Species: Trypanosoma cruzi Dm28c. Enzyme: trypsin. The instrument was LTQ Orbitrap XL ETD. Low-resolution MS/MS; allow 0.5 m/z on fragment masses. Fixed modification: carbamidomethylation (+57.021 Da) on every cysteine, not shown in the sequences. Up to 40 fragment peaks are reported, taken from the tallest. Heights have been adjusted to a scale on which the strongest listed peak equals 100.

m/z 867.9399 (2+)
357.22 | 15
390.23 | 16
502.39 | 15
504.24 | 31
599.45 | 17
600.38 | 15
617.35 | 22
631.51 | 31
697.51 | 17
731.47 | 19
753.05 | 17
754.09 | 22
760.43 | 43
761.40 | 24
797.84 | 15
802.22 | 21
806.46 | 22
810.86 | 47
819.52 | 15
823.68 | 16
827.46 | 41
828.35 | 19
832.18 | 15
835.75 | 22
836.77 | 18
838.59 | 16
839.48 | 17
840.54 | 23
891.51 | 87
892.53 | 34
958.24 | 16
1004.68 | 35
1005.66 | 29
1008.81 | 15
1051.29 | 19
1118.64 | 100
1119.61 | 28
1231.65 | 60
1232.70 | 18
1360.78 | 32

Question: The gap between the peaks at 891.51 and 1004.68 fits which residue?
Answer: The step is 113.17; leucine or isoleucine (L/I) has residue mass 113.08 and matches it.

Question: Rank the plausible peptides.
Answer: NPYEINLMEELTLR
Probability: 99%
Also possible: none close

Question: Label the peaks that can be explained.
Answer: {"y4": 502.39, "y5": 631.51, "y6": 760.43, "y7": 891.51, "y8": 1004.68, "y9": 1118.64, "y10": 1231.65, "y11": 1360.78, "y13^2": 810.86, "b4": 504.24, "b5": 617.35, "b6": 731.47, "b3-H2O": 357.22, "b5-H2O": 599.45, "b7-NH3": 827.46, "y6 iso1": 761.40, "b7-NH3 iso1": 828.35, "y7 iso1": 892.53, "y8 iso1": 1005.66, "y9 iso1": 1119.61, "y10 iso1": 1232.70}

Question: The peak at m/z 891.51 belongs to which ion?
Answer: The m/z 891.51 peak is y7, meaning the last 7 residues (MEELTLR), charge 1+.